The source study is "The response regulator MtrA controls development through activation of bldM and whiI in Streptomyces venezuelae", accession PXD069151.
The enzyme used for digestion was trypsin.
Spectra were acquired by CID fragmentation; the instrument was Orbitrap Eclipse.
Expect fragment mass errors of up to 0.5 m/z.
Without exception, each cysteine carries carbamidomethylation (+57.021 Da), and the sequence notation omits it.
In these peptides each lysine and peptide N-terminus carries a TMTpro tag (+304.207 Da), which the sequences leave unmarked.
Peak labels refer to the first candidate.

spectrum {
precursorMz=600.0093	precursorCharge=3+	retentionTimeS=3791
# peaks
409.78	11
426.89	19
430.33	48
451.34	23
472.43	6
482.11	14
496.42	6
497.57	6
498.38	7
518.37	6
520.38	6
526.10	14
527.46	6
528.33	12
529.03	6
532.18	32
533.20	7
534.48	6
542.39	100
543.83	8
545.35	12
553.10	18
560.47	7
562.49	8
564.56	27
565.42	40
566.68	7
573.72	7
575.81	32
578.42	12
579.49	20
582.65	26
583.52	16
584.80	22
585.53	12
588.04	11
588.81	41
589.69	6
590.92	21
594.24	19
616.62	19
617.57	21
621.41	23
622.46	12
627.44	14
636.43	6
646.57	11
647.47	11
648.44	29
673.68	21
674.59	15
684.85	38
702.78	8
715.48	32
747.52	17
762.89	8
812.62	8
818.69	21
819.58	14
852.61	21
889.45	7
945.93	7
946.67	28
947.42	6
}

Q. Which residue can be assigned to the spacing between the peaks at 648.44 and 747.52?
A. With a residue mass of 99.07, valine (V) matches the gap of 99.08.

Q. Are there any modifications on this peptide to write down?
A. No.

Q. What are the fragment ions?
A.
430.33	y4
545.35	y5 +D
715.48	y7 +LG
852.61	y8 +H
426.89	y8^2
575.81	y11^2 +VAQ
648.44	b3 +TLE
747.52	b4 +V
946.67	b6 +AQ
542.39	b7^2 +H
627.44	b9^2 +LG
684.85	b10^2 +D
812.62	b13^2 +GVV
527.46	y5-H2O
528.33	y5-NH3
594.24	precursor-H2O^3

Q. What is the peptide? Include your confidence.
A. TLEVAQHLGDGVVR
Probability correct: 99%
Other contenders: none close

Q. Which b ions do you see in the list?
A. b3, b4, b6, b7, b9, b10 and b13.

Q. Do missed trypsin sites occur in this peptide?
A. Missed cleavages: none.

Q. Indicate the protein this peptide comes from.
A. ATP synthase subunit beta (atpD, A0A5P2BWJ4), residues 55 to 68.